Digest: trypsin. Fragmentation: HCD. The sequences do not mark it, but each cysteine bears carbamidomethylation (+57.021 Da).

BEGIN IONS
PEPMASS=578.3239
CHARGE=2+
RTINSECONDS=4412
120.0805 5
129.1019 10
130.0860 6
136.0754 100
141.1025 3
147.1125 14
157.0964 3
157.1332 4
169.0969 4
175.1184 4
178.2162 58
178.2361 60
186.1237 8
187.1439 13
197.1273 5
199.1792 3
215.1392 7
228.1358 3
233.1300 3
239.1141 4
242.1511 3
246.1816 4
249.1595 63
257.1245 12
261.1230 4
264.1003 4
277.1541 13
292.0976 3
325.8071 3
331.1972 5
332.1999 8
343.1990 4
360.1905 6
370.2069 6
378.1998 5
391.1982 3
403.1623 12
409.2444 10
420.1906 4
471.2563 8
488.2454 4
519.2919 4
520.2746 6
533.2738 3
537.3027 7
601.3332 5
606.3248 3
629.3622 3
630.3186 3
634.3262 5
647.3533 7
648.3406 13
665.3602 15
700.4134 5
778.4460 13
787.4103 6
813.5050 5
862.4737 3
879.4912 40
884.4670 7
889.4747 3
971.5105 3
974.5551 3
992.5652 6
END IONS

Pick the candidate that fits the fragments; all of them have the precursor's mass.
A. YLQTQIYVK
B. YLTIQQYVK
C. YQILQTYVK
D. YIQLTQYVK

Answer: B

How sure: 0.99
Fragment ions:
- y1-H2O, 129.1019
- y1-NH3, 130.0860
- immonium Y, 136.0754
- y1, 147.1125
- int. LT-CO, 187.1439
- int. LT-H2O, 197.1273
- int. LT, 215.1392
- int. IQ, 242.1511
- y2, 246.1816
- a2, 249.1595
- int. QQ, 257.1245
- b2, 277.1541
- int. TIQ, 343.1990
- b3-H2O, 360.1905
- int. IQQ, 370.2069
- b3, 378.1998
- int. QYV, 391.1982
- y3, 409.2444
- int. TIQQ, 471.2563
- y4-H2O, 519.2919
- y4-NH3, 520.2746
- int. IQQY, 533.2738
- y4, 537.3027
- b5-H2O, 601.3332
- y5-NH3, 648.3406
- y5, 665.3602
- y6, 778.4460
- y7-NH3, 862.4737
- y7, 879.4912